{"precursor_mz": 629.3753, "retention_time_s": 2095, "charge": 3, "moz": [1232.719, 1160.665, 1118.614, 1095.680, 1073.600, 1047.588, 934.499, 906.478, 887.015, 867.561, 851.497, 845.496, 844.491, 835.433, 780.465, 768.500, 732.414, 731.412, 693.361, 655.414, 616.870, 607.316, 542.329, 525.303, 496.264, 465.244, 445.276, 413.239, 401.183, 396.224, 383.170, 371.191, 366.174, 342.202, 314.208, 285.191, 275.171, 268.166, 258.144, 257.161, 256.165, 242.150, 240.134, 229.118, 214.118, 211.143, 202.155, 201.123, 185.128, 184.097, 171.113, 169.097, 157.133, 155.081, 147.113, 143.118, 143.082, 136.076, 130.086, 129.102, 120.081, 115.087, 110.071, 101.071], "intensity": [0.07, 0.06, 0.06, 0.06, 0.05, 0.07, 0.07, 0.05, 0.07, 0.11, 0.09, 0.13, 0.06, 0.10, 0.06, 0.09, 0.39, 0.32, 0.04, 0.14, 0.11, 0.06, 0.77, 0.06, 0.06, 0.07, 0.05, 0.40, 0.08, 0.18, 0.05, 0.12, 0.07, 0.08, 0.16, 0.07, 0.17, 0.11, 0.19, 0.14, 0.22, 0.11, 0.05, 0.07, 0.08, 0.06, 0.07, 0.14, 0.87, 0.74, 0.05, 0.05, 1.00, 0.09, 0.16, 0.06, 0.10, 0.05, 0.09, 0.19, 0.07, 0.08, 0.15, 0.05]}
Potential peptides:
- IAAAVEVHK[Succinyl]VLLPGLQK	90%
Modified residues: succinylation on K9; Calculated monoisotopic mass: 1885.1037 Da; Error: +0.2 ppm; Matched intensity: 65%; From protein: Fumarate hydratase, mitochondrial (Fh, P97807); Protein positions: 194-210; Species: Mus musculus; Cleavage: one end was not made by the enzyme
Ion assignments: 157.133 is a2, 185.128 is b2, 542.329 is y5, 256.165 is b3, 258.144 is y2-17, 129.102 is y1-18, 396.224 is b8^2, 275.171 is y2, 147.113 is y1, 110.071 is imm(H), 655.414 is y6, 257.161 is y2-18, 201.123 is int VE-28, 371.191 is int AAVE, 268.166 is int LPG, 616.870 is y10^2, 242.150 is int LQ, 867.561 is y8, 143.082 is int AA, 851.497 is y15^2, 768.500 is y7, 155.081 is int PG, 130.086 is y1-17, 214.118 is int AAA, 115.087 is int AA-28, 229.118 is int VE, 465.244 is int VHK[Succinyl], 366.174 is int HK[Succinyl], 887.015 is y16^2, 211.143 is int LP, 143.118 is int AV-28, 525.303 is y5-17, 1095.680 is y9, 1118.614 is b10, 780.465 is y13^2, 445.276 is y4, 101.071 is imm(Q), 171.113 is int AV

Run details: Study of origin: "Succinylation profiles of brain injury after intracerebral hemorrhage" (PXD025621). The biological source of the sample is Mus musculus. Sample conditions: strain: C57BL/6; material: brain tissue; treatment: sham (saline injection); time: 3 days after surgery; extract: succinyllysine-enriched peptides. The peptides come from proteins digested with trypsin. Note that the data were acquired on Q Exactive HF with HCD fragmentation.